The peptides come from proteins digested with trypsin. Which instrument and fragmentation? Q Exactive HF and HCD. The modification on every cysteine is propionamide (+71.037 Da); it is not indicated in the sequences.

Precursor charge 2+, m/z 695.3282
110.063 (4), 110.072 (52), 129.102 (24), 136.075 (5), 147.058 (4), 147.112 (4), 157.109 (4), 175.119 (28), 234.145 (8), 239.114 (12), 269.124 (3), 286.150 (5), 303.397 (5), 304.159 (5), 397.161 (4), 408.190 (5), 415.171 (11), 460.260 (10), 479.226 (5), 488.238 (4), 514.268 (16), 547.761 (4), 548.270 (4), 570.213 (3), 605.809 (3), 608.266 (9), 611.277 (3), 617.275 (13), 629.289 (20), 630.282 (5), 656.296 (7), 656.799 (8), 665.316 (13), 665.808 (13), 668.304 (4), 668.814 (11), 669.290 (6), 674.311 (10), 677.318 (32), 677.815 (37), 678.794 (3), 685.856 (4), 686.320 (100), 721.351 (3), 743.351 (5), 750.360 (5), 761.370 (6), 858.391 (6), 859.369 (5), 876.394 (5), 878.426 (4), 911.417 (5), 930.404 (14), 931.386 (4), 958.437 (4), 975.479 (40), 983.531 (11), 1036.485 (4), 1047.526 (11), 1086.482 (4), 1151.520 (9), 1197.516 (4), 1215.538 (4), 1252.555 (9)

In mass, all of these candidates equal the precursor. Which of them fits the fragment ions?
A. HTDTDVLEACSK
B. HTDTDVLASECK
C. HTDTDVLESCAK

Candidate A, HTDTDVLEACSK.

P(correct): 0.90
Peak labels: {"immonium H": 110.072, "y1-H2O+": 129.102, "y1+": 147.112, "y2+": 234.145, "b2+": 239.114, "y3+": 408.190, "y4+": 479.226, "b5+": 570.213, "y5+": 608.266, "b6+": 669.290, "parent-H2O++": 686.320, "y6+": 721.351, "b8+": 911.417, "y9+": 1036.485, "y10+": 1151.520, "y11+": 1252.555}
Probable second peptide in the scan: ERLDDWDRER, 2+, precursor 695.33. Ions: y1+ 175.119, b2+ 286.150, y2+ 304.159, y3+ 460.260, b5+ 629.289, y5+ 761.370, y6+ 876.394, b9+ 1215.538